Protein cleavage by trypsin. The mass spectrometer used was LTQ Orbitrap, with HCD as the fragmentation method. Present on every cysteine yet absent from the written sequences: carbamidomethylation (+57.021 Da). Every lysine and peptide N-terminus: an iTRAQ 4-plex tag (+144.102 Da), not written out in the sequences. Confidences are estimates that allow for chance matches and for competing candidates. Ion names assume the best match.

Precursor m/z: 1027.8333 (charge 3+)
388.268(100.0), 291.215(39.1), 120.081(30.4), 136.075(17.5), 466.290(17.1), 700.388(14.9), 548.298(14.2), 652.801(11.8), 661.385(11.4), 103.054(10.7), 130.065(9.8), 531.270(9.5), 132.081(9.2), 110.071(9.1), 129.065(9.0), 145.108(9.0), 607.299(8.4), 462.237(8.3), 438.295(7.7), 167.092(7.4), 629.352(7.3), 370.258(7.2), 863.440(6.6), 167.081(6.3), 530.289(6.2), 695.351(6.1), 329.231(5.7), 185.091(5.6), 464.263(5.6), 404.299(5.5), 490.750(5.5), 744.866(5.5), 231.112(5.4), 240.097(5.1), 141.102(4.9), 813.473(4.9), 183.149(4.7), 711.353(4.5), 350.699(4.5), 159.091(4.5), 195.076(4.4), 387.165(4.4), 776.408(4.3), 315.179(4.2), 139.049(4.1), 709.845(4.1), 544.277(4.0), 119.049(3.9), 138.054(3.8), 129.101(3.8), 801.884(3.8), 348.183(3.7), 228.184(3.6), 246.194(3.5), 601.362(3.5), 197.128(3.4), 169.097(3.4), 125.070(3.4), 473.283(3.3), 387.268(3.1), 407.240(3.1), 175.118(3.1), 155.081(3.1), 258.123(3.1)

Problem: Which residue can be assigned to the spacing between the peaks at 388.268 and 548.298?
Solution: gap=160.030; residue=cysteine (C) with carbamidomethylation; residue mass=160.031

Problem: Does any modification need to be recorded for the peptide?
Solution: None to report.

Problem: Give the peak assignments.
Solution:
388.268 → y_2
291.215 → y_1
120.081 → immonium F
136.075 → immonium Y
466.290 → b_3
700.388 → b_5
548.298 → y_3
652.801 → b_10 2+
661.385 → y_4
531.270 → y_3-NH3
110.071 → immonium H
129.065 → AG internal
145.108 → intact tag
462.237 → YALN internal
438.295 → a_3
629.352 → b_4
370.258 → y_2-H2O
863.440 → y_6
530.289 → y_3-H2O
329.231 → b_2
464.263 → b_7 2+
744.866 → b_12 2+
813.473 → b_6
350.699 → b_5 2+
776.408 → y_5
315.179 → b_4 2+
544.277 → b_8 2+
801.884 → b_14 2+
407.240 → b_6 2+

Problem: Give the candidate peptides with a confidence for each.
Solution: AIHYALNCCGLAGGVEQFISDICPK
Reliability: fairly confident, 90%
Close rivals: -

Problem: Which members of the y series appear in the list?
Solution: y1, y2, y3, y4, y5 and y6.